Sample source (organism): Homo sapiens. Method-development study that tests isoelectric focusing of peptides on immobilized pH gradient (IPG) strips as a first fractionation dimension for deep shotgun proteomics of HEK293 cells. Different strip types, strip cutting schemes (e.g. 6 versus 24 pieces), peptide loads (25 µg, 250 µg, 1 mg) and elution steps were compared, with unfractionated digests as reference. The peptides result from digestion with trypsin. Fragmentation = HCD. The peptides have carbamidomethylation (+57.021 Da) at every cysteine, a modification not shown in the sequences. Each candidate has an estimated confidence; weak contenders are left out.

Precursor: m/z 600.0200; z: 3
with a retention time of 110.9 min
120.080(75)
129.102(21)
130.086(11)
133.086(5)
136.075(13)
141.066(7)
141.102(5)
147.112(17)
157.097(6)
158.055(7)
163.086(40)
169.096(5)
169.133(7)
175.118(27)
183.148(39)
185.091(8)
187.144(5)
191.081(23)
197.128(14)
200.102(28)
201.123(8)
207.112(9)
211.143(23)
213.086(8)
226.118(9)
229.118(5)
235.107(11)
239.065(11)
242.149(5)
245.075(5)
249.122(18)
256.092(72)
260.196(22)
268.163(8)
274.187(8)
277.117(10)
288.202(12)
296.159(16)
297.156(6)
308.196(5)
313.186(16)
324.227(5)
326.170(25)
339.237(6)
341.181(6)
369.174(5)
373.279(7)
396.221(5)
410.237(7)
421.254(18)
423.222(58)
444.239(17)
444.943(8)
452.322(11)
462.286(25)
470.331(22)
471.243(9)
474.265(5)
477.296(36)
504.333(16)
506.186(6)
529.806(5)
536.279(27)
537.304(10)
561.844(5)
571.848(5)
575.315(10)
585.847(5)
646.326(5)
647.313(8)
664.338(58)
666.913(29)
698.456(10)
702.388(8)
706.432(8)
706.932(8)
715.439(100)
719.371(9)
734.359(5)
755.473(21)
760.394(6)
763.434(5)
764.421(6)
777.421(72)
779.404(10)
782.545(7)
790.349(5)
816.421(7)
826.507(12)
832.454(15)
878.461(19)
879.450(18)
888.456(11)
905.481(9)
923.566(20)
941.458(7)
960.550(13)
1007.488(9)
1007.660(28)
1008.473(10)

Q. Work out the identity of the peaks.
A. {"129.10": "y1-H2O", "130.09": "y1-NH3", "147.11": "y1", "187.14": "y3++", "256.09": "b2", "260.20": "y2", "297.16": "internal-PQA", "308.20": "internal-PLP", "313.19": "internal-QAI", "324.23": "internal-PIL", "326.17": "internal-PLD", "339.24": "internal-IKP", "341.18": "a3", "369.17": "b3", "373.28": "y3", "410.24": "internal-PQAI", "423.22": "internal-PPLD", "452.32": "y4-H2O", "470.33": "y4", "477.30": "y13+++", "504.33": "y9++", "561.84": "y10++", "666.91": "y12++", "706.43": "y13-H2O++", "706.93": "y13-NH3++", "715.44": "y13++", "782.55": "y7", "1007.66": "y9"}

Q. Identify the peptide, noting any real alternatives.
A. [Carbamyl]-DPLPPLDPQAIKPILK - 0.99